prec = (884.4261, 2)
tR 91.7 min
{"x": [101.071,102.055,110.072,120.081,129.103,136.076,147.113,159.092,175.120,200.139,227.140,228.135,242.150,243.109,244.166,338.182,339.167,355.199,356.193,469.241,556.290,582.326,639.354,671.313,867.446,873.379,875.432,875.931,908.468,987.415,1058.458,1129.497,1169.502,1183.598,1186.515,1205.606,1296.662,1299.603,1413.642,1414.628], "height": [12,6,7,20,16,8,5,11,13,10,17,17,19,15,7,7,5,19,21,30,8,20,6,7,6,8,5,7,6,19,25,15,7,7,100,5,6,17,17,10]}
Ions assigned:
* 175.120 = y1 +R
* 338.182 = y2 +Y
* 556.290 = y4 +AF
* 671.313 = y5 +D
* 873.379 = y7 +SD
* 987.415 = y8 +N
* 1058.458 = y9 +A
* 1129.497 = y10 +A
* 1186.515 = y11 +G
* 1299.603 = y12 +I
* 1413.642 = y13 +N
* 227.140 = b2 +(ac)-AL
* 355.199 = b3 +Q
* 469.241 = b4 +N
* 582.326 = b5 +I
* 639.354 = b6 +G
* 1169.502 = y11-NH3
* 200.139 = int NI-CO
* 228.135 = int NI
* 242.150 = int LQ
* 243.109 = int QN
* 356.193 = int LQN
* 101.071 = Imm-Q
* 120.081 = Imm-F
* 136.076 = Imm-Y
Plausible peptides:
1) (ac)-ALQNIGAANSDDAFYR - 90%
Modified residues: acetylation on the N-terminus
Molecular formula: C76H114N22O27
Theoretical neutral mass: 1766.8224 Da
Mass error: +8.6 ppm
Matched intensity: 80%
Bond coverage: 12 of 15
Neutral mass: 1766.838 Da
Order not shown by the fragments: A1-L2, S10-D11, A13-F14

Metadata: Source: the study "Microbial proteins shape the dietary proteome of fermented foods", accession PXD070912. The sample: material: tempeh; extract: SDS lysate, S-Trap tryptic peptides. The digesting enzyme was trypsin. Acquired on Orbitrap Exploris 480 with HCD.